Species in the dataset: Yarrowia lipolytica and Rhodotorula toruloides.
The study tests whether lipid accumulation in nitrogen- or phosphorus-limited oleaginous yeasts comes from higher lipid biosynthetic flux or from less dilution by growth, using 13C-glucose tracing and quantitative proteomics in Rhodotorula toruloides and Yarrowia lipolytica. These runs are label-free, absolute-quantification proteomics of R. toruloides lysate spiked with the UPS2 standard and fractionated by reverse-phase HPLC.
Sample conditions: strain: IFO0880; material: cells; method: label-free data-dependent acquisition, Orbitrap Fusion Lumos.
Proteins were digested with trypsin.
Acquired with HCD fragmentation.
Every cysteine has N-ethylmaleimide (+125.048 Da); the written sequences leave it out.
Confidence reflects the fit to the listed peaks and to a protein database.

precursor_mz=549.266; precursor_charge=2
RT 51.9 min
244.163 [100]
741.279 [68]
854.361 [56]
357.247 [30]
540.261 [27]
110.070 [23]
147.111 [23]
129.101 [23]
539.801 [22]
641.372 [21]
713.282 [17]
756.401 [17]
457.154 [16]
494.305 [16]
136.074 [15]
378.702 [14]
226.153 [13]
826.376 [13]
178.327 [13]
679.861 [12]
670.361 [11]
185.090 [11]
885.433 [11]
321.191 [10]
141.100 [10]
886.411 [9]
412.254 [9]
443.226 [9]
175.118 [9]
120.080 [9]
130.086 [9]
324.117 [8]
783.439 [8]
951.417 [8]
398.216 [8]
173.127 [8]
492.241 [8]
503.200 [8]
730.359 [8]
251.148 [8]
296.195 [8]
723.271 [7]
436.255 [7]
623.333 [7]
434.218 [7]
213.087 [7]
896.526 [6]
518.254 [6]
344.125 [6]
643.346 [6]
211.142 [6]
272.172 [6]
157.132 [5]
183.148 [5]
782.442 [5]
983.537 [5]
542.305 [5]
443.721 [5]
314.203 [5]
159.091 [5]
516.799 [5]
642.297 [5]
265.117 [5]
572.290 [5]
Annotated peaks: 110.070: imm. H; 120.080: imm. F; 129.101: y1-H2O; 130.086: y1-NH3; 147.111: y1; 183.148: internal LP-CO; 185.090: a2; 211.142: internal LP; 213.087: b2; 226.153: y2-H2O; 244.163: y2; 251.148: internal HL; 321.191: y5^2+; 324.117: b3-H2O; 357.247: y3; 378.702: y6^2+; 398.216: internal FHL; 434.218: y7-H2O^2+; 443.226: y7^2+; 457.154: b4; 494.305: y4; 540.261: parent-H2O^2+; 641.372: y5; 713.282: a6; 723.271: b6-H2O; 741.279: b6; 756.401: y6; 854.361: b7; 885.433: y7; 951.417: b8
Possible peptides:
1. [Gln->pyro-Glu]-QTEDFHLPK, near certain
Monoisotopic mass: 1096.5189 Da; Bonds covered: 7 of 8; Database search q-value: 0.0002; Observed mass: 1096.517 Da; Stretches of unproven order: Q1-T2